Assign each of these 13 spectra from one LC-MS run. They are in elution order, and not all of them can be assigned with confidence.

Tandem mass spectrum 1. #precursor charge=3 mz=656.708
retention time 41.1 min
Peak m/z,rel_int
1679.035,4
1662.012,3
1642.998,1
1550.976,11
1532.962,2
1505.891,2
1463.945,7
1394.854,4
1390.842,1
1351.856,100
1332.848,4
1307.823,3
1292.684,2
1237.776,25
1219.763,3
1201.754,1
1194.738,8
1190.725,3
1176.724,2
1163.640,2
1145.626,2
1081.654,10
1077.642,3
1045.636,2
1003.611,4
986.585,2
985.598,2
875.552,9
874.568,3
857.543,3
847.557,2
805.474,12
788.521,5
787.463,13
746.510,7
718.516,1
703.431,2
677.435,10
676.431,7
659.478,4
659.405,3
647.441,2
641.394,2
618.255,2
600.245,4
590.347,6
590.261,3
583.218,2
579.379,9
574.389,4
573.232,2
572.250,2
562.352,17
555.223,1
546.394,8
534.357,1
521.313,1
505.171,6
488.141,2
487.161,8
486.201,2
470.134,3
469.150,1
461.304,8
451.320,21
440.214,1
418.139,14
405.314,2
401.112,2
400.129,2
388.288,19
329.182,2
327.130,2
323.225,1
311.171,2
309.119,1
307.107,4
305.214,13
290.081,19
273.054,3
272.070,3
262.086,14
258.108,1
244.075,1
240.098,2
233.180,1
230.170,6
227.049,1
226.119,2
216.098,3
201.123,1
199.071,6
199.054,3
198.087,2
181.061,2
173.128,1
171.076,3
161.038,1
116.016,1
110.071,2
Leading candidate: C[Carbamidomethyl]EQSLLK[TMTpro]EPQK[TMTpro] - 99%
Annotation: int. SL-CO 173.128, int. QS-H2O 198.087, int. SL 201.123, int. QS 216.098, int. PQ 226.119, int. EQ-H2O 240.098, int. EQ 258.108, a2 262.086, b2-H2O 272.070, b2 290.081, cleaved tag 305.214, int. QSL-H2O 311.171, int. QSL 329.182, b3-H2O 400.129, b3-NH3 401.112, b3 418.139, y1 451.320, b4-H2O 487.161, b4-NH3 488.141, b4 505.171, int. LK[TMTpro] 546.394, y2-NH3 562.352, y2 579.379, a5 590.261, b5-H2O 600.245, b5 618.255, y3-NH3 659.405, int. LLK[TMTpro] 659.478, y3 676.431, int. SLLK[TMTpro] 746.510, y4-H2O 787.463, int. LLK[TMTpro]E 788.521, y4 805.474, b7-H2O 1145.626, b7 1163.640, y5-H2O 1219.763, y5 1237.776, b8 1292.684, y6-H2O 1332.848, y7 1463.945, y8-H2O 1532.962, y8 1550.976, y9-NH3 1662.012, y9 1679.035

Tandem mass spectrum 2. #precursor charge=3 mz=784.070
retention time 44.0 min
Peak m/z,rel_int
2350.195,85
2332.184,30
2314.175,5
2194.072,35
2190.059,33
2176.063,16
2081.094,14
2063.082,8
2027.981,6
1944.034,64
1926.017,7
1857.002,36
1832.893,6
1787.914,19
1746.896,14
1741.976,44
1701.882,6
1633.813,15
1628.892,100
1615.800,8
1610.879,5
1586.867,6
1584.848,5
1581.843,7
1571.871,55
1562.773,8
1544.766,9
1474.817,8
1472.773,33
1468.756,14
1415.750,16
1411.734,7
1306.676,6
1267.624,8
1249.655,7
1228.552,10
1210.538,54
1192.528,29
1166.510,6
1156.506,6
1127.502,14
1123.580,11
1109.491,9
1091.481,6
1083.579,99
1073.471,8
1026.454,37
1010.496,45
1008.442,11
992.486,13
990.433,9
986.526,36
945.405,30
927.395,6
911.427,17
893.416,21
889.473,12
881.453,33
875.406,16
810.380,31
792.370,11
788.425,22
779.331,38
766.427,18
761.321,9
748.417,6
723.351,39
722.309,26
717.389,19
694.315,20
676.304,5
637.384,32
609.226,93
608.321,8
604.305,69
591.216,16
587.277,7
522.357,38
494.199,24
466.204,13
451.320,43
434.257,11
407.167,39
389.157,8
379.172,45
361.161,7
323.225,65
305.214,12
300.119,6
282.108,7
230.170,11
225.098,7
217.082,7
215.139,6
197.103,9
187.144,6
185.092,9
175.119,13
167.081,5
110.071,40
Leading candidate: [TMTpro]-Q[Ammonia-loss]ASHSDLGPSPPTALPSSASR - 35%
Annotation: Imm-H 110.071, y1 175.119, cleaved tag 305.214, y6-NH3 587.277, y6 604.305, y7 717.389, y8 788.425, y9 889.473, y10 986.526, y11 1083.579, y13-H2O 1249.655, b10 1267.624, y14-H2O 1306.676, b13-H2O 1544.766, b13 1562.773, b14-H2O 1615.800, b14 1633.813, b15 1746.896, precursor 2350.195

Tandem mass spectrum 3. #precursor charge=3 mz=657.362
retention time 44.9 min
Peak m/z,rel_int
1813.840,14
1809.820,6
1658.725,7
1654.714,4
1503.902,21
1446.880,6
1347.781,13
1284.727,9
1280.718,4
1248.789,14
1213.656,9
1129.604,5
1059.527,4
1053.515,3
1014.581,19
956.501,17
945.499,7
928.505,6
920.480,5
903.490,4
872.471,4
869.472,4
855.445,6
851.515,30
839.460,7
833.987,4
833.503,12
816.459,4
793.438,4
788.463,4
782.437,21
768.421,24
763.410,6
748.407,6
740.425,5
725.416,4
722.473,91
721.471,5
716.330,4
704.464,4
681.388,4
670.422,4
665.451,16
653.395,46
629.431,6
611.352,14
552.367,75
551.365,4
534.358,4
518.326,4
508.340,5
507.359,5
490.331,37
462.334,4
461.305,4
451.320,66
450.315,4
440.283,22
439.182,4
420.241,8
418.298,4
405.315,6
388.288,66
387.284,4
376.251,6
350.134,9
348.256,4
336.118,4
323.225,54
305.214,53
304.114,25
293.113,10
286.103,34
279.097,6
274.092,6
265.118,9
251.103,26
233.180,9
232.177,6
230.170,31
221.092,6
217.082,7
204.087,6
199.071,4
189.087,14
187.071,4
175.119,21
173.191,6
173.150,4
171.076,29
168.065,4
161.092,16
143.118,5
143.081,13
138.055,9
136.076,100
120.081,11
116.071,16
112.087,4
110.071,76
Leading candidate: STDYGK[TMTpro]YEGLTK[TMTpro] - 99%
Annotation: Imm-Y 136.076, a2 161.092, b2-H2O 171.076, b2 189.087, b3-H2O 286.103, b3 304.114, cleaved tag 305.214, int. DYG 336.118, int. YEG 350.134, y1 451.320, y2-H2O 534.358, y2 552.367, int. YGK[TMTpro] 653.395, y3 665.451, y4-H2O 704.464, y4 722.473, int. K[TMTpro]YE 725.416, int. DYGK[TMTpro] 768.421, int. GK[TMTpro]YE 782.437, int. YGK[TMTpro]Y 816.459, y5-H2O 833.503, y9++ 833.987, y5 851.515, a6 928.505, b6 956.501, y6 1014.581, y7 1446.880, y8 1503.902

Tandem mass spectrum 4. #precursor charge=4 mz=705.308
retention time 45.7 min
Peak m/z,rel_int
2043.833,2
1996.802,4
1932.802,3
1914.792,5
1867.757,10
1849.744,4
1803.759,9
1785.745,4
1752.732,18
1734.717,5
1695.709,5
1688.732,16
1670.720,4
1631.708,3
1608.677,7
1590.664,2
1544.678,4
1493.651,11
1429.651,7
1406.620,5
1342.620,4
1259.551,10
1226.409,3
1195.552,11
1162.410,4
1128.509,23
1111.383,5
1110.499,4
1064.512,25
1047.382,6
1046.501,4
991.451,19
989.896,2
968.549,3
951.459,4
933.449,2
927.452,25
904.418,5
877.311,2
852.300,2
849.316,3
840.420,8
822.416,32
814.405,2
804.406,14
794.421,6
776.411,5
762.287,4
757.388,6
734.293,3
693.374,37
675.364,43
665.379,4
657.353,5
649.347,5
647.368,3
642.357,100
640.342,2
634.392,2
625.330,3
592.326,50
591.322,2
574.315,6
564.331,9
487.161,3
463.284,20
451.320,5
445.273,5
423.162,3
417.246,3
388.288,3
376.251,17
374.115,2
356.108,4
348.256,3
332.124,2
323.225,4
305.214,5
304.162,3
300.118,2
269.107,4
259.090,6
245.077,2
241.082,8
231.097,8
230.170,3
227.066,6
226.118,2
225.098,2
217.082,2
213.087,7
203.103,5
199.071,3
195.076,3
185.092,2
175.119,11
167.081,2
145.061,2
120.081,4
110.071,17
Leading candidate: [TMTpro]-ASETEEN[Deamidated]GSDSFMHSM[Oxidation]DPQLER - 90%
Annotation: Imm-H 110.071, Imm-F 120.081, int. GS 145.061, y1 175.119, int. DP-CO 185.092, int. SE-H2O 199.071, int. ET-CO 203.103, int. DP 213.087, int. SE 217.082, int. HS 225.098, int. PQ 226.118, int. EN[Deamidated]-H2O 227.066, int. ET 231.097, int. EE-H2O 241.082, int. EN[Deamidated] 245.077, int. EE 259.090, int. MH 269.107, y2 304.162, cleaved tag 305.214, a1 348.256, b1 376.251, y3 417.246, b2-H2O 445.273, b2 463.284, int. HSM[Oxidation]D 487.161, a3 564.331, b3-H2O 574.315, b3 592.326, y5-NH3 625.330, y5 642.357, a4 665.379, b4-H2O 675.364, b4 693.374, y6 757.388, a5 794.421, b5-H2O 804.406, b5 822.416, y7-CH4SO 840.420, y7 904.418, y8-CH4SO 927.452, b6-H2O 933.449, b6 951.459, y17-H2O++ 989.896, y8 991.451, y9-CH4SO 1064.512, y9-H2O 1110.499, y9 1128.509, y10-CH4SO 1195.552, y10 1259.551, y11-CH4SO 1342.620, y11 1406.620, y12-CH4SO 1429.651, y12 1493.651, y13-CH4SO 1544.678, y13-H2O 1590.664, y13 1608.677, y14-CH4SO 1631.708, y15-CH4SO 1688.732, y14 1695.709, y15-H2O 1734.717, y15 1752.732, y16-CH4SO 1803.759, y16-H2O 1849.744, y16 1867.757, b15 1914.792, y17-CH4SO 1932.802, y17 1996.802, b16-H2O 2043.833

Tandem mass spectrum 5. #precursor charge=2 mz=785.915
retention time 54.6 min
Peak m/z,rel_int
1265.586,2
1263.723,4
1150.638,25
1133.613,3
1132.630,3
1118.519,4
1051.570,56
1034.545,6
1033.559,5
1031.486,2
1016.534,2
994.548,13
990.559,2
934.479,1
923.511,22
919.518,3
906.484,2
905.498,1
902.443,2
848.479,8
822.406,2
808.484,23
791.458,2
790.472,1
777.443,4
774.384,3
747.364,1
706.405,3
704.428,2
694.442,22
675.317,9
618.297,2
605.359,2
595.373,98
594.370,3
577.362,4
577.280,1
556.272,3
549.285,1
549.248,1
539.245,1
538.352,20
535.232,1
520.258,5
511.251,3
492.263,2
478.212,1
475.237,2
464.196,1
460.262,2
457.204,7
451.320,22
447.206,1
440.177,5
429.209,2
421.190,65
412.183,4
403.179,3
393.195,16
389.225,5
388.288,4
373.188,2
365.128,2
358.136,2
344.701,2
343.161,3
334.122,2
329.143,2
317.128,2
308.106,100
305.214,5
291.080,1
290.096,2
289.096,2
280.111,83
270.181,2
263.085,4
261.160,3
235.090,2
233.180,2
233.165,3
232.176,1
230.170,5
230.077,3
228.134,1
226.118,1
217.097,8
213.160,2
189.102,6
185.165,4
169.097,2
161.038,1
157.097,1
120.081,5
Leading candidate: C[Carbamidomethyl]FIVGADNVGSK[TMTpro] - 99%
Annotation: Imm-F 120.081, int. VG 157.097, int. IV-CO 185.165, int. IV 213.160, int. VGA 228.134, int. DN 230.077, int. FI-CO 233.165, int. FI 261.160, int. IVG 270.181, a2 280.111, b2-H2O 290.096, cleaved tag 305.214, b2 308.106, int. DNV 329.143, int. VGAD 343.161, int. GADN 358.136, a3 393.195, b3-H2O 403.179, b3 421.190, y1 451.320, a4 492.263, b4 520.258, y2 538.352, a5 549.285, b5 577.280, y3-H2O 577.362, y3 595.373, y4 694.442, y5-H2O 790.472, y5-NH3 791.458, y5 808.484, y6-H2O 905.498, y6-NH3 906.484, y6 923.511, y7 994.548, y8-H2O 1033.559, y8-NH3 1034.545, y8 1051.570, y9-H2O 1132.630, y9-NH3 1133.613, y9 1150.638, y10 1263.723

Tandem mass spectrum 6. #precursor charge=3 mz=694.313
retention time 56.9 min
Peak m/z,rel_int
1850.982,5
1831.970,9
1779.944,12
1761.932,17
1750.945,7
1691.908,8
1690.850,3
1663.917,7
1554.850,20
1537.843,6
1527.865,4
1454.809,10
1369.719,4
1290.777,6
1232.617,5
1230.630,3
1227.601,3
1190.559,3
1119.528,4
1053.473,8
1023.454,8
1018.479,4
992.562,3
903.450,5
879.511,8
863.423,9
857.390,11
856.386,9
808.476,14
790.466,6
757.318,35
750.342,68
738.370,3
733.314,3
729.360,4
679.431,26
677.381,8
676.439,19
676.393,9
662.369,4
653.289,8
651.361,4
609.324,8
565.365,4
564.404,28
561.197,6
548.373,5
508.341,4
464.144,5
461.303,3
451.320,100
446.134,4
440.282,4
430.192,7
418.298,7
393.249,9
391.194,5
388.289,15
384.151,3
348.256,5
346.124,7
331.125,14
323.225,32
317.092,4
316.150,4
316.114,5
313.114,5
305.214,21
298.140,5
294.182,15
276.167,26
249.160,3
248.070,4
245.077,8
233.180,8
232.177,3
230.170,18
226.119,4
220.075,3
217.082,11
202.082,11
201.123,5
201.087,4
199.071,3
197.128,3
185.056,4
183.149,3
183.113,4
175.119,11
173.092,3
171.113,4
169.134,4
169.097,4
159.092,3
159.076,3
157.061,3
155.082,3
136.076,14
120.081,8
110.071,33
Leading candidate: NSEVVAGTGDQC[Carbamidomethyl]LPFDDTR - 99%
Annotation: Imm-F 120.081, y1 175.119, b2-NH3 185.056, b2 202.082, y2 276.167, b3-H2O 313.114, b3 331.125, y3 391.194, b4 430.192, y5 653.289, y6-NH3 733.314, y6 750.342, y7 863.423, y8 1023.454

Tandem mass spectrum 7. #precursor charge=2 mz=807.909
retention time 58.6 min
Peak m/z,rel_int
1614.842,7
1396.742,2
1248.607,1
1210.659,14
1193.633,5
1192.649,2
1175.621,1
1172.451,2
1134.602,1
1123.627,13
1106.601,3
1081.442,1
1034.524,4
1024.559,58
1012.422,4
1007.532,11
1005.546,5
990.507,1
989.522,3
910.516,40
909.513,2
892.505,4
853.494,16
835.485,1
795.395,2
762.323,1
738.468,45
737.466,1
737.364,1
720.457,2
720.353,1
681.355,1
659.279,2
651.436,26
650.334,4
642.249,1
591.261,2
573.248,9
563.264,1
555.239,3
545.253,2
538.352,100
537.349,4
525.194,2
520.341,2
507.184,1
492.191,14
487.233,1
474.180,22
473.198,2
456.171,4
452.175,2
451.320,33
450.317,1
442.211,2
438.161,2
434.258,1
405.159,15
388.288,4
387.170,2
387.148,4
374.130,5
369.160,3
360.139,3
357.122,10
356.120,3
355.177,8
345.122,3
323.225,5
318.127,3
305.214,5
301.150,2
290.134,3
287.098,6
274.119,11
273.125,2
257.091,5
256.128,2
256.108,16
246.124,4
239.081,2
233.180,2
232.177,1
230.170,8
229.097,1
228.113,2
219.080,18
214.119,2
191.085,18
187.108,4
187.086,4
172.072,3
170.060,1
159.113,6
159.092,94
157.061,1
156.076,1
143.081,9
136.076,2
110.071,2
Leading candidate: SMWSVNGDSISK[TMTpro] - 99%
Annotation: Imm-W 159.092, int. SV-CO 159.113, int. NG 172.072, int. SV 187.108, a2 191.085, int. VN 214.119, b2 219.080, int. WS-CO 246.124, int. WS-H2O 256.108, int. WS 274.119, int. NGD 287.098, int. MW-CO 290.134, int. SVN 301.150, cleaved tag 305.214, int. MW 318.127, int. NGDS 374.130, b3-H2O 387.148, b3 405.159, y1 451.320, b4-H2O 474.180, int. WSVN 487.233, b4 492.191, y2-H2O 520.341, y2 538.352, a5 563.264, b5-H2O 573.248, b5 591.261, y3 651.436, y4-H2O 720.457, y4 738.468, b7 762.323, y5-H2O 835.485, y5 853.494, y6-H2O 892.505, y6 910.516, y7-NH3 1007.532, y7 1024.559, y8-NH3 1106.601, y8 1123.627, y9-H2O 1192.649, y9-NH3 1193.633, y9 1210.659, y10 1396.742

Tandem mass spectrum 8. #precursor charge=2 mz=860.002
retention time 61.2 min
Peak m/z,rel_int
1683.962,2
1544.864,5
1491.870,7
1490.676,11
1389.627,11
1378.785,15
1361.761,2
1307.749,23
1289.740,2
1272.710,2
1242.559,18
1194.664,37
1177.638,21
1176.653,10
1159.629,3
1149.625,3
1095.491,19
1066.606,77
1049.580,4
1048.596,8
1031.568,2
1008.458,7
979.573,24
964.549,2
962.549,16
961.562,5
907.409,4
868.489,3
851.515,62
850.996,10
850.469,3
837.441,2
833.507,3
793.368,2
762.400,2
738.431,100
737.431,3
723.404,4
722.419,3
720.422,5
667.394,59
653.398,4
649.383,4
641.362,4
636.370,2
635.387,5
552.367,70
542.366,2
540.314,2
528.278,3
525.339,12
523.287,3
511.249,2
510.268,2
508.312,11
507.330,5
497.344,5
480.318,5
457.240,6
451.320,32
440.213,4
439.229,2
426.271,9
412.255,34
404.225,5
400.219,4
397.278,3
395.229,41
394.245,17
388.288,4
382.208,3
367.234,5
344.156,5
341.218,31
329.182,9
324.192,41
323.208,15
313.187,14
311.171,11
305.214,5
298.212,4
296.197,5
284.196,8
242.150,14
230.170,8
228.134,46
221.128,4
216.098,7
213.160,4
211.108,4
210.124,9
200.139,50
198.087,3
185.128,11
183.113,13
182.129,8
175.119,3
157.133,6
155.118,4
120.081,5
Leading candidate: QVLALQSQLADTK[TMTpro] - 99%
Annotation: int. LA-CO 157.133, int. LA 185.128, int. QS-H2O 198.087, a2 200.139, b2-H2O 210.124, b2-NH3 211.108, int. VL 213.160, int. QS 216.098, b2 228.134, int. LQ 242.150, int. VLA 284.196, int. LAL 298.212, cleaved tag 305.214, int. LQS-H2O 311.171, int. ALQ 313.187, b3-H2O 323.208, b3-NH3 324.192, int. LQS 329.182, b3 341.218, int. QSQ 344.156, b4-H2O 394.245, b4-NH3 395.229, int. VLAL 397.278, int. ALQS 400.219, b4 412.255, int. LALQ 426.271, y1 451.320, int. LQSQ 457.240, a5 497.344, b5-H2O 507.330, b5-NH3 508.312, b5 525.339, y2 552.367, b6-H2O 635.387, b6-NH3 636.370, y3-H2O 649.383, b6 653.398, y3 667.394, y4-H2O 720.422, b7-H2O 722.419, b7-NH3 723.404, y11-H2O++ 737.431, y4 738.431, y5-H2O 833.507, precursor-H2O++ 850.996, y5 851.515, b8 868.489, y6-H2O 961.562, y6-NH3 962.549, b9-NH3 964.549, y6 979.573, y7-H2O 1048.596, y7-NH3 1049.580, y7 1066.606, b11-H2O 1149.625, y8-H2O 1176.653, y8-NH3 1177.638, y8 1194.664, y9-H2O 1289.740, y9 1307.749, y10-NH3 1361.761, y10 1378.785, y11 1491.870

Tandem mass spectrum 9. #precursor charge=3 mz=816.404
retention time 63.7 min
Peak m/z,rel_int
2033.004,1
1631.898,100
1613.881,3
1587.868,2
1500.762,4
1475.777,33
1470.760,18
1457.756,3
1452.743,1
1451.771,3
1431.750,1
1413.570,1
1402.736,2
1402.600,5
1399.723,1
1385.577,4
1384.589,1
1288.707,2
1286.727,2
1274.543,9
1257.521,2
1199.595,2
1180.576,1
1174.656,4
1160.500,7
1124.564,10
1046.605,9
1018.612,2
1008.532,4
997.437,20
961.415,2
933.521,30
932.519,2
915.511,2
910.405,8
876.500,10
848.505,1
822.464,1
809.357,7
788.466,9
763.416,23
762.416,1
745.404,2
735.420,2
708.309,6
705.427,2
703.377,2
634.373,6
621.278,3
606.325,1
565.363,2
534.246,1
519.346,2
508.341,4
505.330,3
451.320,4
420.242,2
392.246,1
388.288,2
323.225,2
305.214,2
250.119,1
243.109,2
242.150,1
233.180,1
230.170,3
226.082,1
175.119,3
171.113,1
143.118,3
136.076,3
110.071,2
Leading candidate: [TMTpro]-TLWTSDMQGDGEEQNK[TMTpro] - 85%
Annotation: cleaved tag 305.214, y1 451.320, b2 519.346, y2 565.363, b3 705.427, b4-H2O 788.466, y4 822.464, b6 1008.532, y8 1180.576

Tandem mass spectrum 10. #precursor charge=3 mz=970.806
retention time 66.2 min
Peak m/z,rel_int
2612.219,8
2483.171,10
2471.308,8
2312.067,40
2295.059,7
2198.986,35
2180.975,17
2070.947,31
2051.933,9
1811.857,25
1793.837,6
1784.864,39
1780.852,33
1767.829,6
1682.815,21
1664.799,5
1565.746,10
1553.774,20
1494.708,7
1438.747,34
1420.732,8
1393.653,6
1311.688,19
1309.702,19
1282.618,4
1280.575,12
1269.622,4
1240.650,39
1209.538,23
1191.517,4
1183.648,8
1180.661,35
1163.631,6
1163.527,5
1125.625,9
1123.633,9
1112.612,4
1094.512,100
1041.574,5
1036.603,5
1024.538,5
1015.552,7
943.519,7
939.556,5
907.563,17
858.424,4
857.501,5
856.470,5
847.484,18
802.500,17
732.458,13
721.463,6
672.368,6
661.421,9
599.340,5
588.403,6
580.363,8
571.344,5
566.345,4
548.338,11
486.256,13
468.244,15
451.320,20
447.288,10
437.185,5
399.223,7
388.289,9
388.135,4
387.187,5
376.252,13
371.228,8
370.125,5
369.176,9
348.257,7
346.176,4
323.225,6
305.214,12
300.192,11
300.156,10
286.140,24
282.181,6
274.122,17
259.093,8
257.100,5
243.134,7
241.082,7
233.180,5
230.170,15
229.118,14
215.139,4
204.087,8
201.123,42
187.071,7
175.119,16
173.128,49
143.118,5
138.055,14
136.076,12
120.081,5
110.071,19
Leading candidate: SIVEGIIEEEEEDEEGSESVNK[TMTpro]R - 99%
Annotation: a2 173.128, y1 175.119, b2 201.123, b3-H2O 282.181, int. VEG 286.140, int. EGI 300.156, b3 300.192, cleaved tag 305.214, int. EEE-H2O 370.125, int. EEE 388.135, int. IVEG 399.223, b5-H2O 468.244, b5 486.256, a6 571.344, b6 599.340, y3 721.463, y5 907.563, y6 1036.603, y7 1123.633, y8-NH3 1163.631, y8 1180.661, y9 1309.702, y10-H2O 1420.732, y10 1438.747, y11 1553.774, y12-H2O 1664.799, y12 1682.815, y13-H2O 1793.837, y13 1811.857, y15-H2O 2051.933, y16-H2O 2180.975, y16 2198.986, y17-NH3 2295.059, y17 2312.067

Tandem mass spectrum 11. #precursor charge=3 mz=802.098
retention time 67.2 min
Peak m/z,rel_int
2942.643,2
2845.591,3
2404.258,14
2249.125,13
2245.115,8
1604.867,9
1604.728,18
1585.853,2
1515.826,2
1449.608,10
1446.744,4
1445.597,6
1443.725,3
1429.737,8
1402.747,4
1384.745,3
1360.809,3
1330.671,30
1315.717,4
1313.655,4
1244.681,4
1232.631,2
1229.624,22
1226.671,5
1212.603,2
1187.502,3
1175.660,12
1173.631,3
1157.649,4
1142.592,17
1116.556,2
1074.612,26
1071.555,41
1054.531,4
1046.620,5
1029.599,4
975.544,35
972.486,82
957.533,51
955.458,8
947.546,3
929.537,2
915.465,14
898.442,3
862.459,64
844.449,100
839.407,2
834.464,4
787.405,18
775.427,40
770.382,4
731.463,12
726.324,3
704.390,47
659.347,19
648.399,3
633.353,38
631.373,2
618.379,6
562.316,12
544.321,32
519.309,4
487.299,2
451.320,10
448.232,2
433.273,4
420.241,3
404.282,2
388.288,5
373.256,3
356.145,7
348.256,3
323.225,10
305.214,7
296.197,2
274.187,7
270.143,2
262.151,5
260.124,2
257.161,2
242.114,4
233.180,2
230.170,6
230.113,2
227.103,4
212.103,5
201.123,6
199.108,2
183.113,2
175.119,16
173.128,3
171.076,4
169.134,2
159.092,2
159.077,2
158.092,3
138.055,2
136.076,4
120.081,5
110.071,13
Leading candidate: [TMTpro]-QEAAASLVTSAVGQQN[Deamidated]GNVVR - 99%
Annotation: y1-NH3 158.092, int. AS 159.077, int. SL-CO 173.128, y1 175.119, int. SL-H2O 183.113, int. SL 201.123, int. AAS-H2O 212.103, int. AAS 230.113, int. TSA-H2O 242.114, y2-NH3 257.161, int. TSA 260.124, y2 274.187, cleaved tag 305.214, y3 373.256, b1 433.273, y4 487.299, y5 544.321, b2 562.316, b3 633.353, y6 659.347, b4 704.390, y7-NH3 770.382, b5 775.427, y7 787.405, a6 834.464, b6-H2O 844.449, b6 862.459, y8-NH3 898.442, y8 915.465, a7 947.546, y9-NH3 955.458, b7-H2O 957.533, y9 972.486, b7 975.544, a8 1046.620, y10-NH3 1054.531, y10 1071.555, b8 1074.612, y11 1142.592, b9-H2O 1157.649, b9 1175.660, y12-NH3 1212.603, y12 1229.624, b10-H2O 1244.681, y13-NH3 1313.655, b11-H2O 1315.717, y13 1330.671, y14 1429.737

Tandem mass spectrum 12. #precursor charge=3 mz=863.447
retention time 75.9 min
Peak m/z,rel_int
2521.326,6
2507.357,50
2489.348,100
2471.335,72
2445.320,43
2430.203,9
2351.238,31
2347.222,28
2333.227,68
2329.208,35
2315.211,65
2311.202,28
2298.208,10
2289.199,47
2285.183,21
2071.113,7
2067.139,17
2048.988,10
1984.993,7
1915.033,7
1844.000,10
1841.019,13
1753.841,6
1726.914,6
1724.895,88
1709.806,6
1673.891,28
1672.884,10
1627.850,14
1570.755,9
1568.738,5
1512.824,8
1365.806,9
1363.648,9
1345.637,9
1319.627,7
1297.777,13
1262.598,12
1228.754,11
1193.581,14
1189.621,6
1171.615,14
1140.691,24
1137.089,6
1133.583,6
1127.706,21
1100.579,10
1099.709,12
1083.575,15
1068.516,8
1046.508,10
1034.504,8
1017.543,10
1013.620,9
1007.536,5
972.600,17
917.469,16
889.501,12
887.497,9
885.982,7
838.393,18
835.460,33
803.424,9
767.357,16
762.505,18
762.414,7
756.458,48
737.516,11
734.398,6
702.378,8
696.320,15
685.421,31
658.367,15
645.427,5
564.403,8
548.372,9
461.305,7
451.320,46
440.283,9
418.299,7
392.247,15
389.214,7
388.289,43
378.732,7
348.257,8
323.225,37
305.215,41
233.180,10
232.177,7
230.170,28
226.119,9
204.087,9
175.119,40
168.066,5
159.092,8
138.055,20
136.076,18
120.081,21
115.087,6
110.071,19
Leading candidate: [TMTpro]-K[TMTpro]YGGITS[Phospho]FENTAIEVDR - 90%
Annotation: Imm-F 120.081, Imm-Y 136.076, y1 175.119, cleaved tag 305.215, y3 389.214, y6 702.378, b1 737.516, y7 803.424, y8 917.469, y9 1046.508, a5 1099.709, b5 1127.706, y10 1193.581, b6 1228.754, y11-H3PO4 1262.598, b7-H3PO4 1297.777, y12-H3PO4 1363.648, y16-H3PO4 1753.841

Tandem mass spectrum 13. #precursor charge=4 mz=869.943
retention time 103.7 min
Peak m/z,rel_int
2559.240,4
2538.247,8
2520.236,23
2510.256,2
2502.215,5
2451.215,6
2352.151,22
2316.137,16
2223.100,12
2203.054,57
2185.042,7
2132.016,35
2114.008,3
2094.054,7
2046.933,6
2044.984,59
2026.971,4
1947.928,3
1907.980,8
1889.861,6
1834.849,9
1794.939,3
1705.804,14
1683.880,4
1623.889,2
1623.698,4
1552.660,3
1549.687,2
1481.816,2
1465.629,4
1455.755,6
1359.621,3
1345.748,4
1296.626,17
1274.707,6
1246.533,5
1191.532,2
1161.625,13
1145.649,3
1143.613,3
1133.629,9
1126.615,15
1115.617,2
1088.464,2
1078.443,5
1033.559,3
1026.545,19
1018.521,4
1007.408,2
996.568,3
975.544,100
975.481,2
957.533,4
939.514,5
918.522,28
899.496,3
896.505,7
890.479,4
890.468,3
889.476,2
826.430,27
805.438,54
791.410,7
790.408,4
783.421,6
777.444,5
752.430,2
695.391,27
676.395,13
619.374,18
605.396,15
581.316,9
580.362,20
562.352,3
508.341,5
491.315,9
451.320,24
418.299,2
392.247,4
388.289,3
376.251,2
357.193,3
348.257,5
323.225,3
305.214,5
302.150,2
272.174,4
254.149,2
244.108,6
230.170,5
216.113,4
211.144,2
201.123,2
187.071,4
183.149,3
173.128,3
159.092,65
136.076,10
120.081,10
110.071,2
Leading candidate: [TMTpro]-SVQGELGWIASPLEGGWEEVSIMDEK[TMTpro] and a sodium ion in place of a proton (+21.982 Da), position not fixed by the fragments - 90%
Annotation: Imm-W 159.092, int. SI-CO 173.128, int. PL-CO 183.149, int. GE 187.071, int. SI 201.123, int. PL 211.144, int. GW-CO 216.113, int. GW 244.108, cleaved tag 305.214, int. LGW 357.193, b1 392.247, y1 451.320, b2 491.315, y2-H2O 562.352, y2 580.362, b3 619.374, b4 676.395, y3 695.391, a5 777.444, b5 805.438, y4 826.430, b6 918.522, y5 939.514, b7-H2O 957.533, b7 975.544, y6 1026.545, a8 1133.629, b8-H2O 1143.613, b8 1161.625, b9 1274.707, b10 1345.748, y13 1834.849, b16 1907.980, y14 1947.928, y15-H2O 2026.971, y15 2044.984, b17 2094.054, y16-H2O 2114.008, y16 2132.016, y17-H2O 2185.042, y17 2203.054, b18 2223.100, y18 2316.137, b19 2352.151, b20 2451.215, y19 2502.215, a21 2510.256, b21-H2O 2520.236, b21 2538.247, y20 2559.240

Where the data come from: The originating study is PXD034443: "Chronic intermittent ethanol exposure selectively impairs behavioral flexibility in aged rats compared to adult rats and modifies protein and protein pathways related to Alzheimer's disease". Source species: Rattus norvegicus. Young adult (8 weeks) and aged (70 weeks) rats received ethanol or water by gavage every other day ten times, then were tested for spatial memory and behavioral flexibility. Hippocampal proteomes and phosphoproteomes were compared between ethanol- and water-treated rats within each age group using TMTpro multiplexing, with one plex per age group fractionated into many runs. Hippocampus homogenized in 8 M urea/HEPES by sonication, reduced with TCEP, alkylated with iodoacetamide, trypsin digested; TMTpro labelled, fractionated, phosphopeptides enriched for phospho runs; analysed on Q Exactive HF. Sample details: material: hippocampus; time: young adult (8 weeks old at start); tmt mix: ethanol gavage and water gavage rats; fraction: 22. Cleavage enzyme: trypsin. The data come from Q Exactive HF.